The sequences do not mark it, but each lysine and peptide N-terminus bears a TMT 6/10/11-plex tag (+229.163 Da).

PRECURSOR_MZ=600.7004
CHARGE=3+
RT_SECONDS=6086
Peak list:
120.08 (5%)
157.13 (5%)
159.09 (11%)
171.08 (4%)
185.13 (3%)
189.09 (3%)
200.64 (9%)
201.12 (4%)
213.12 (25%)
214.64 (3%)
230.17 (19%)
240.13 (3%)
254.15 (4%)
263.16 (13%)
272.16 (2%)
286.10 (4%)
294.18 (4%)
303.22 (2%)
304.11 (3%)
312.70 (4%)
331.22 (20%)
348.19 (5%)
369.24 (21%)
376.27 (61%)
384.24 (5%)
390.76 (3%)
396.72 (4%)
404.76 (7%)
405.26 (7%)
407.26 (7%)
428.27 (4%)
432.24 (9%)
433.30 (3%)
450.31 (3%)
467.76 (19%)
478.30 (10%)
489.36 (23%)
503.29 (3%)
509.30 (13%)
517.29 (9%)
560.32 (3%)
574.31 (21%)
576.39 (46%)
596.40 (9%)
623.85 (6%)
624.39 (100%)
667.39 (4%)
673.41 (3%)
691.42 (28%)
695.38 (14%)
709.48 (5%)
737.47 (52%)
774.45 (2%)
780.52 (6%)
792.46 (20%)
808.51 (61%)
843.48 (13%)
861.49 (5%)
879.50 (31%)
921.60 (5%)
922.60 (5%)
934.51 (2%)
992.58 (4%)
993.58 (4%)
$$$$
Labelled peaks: 376.27 y1; 489.36 y2; 576.39 y3; 691.42 y4; 792.46 y5; 879.50 y6; 992.58 y7; 331.22 b1; 428.27 b2; 624.39 b4; 737.47 b5; 808.51 b6; 921.60 b7; 673.41 y4-H2O; 774.45 y5-H2O; 861.49 y6-H2O; 303.22 a1; 596.40 a4; 709.48 a5; 780.52 a6; 157.13 int LA-CO; 171.08 int ST-H2O; 185.13 int LA; 189.09 int ST; 201.12 int IS; 254.15 int AIS-H2O; 272.16 int AIS; 286.10 int STD-H2O; 294.18 int PPV; 304.11 int STD; 407.26 int PPVL; 478.30 int PPVLA; 230.17 cleaved tag; 922.60 b7 M+1; 993.58 y7 M+1
Leading candidate: TPPVLAISTDSLK, near certain, 99%
Monoisotopic mass: 1799.0810 Da
Organism: Drosophila melanogaster
Observed mass: 1799.079 Da
Stretches of unproven order: P3-V4

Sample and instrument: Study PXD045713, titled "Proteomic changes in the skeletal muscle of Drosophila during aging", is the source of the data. This sample is of Drosophila melanogaster origin. Sample conditions: run type: fraction series; strain: w1118; material: thorax (skeletal muscle), male; mixed conditions: age 1 week and 8 weeks; fraction: 3. Enzyme: trypsin. Spectra were acquired by HCD fragmentation; the instrument was Orbitrap Fusion.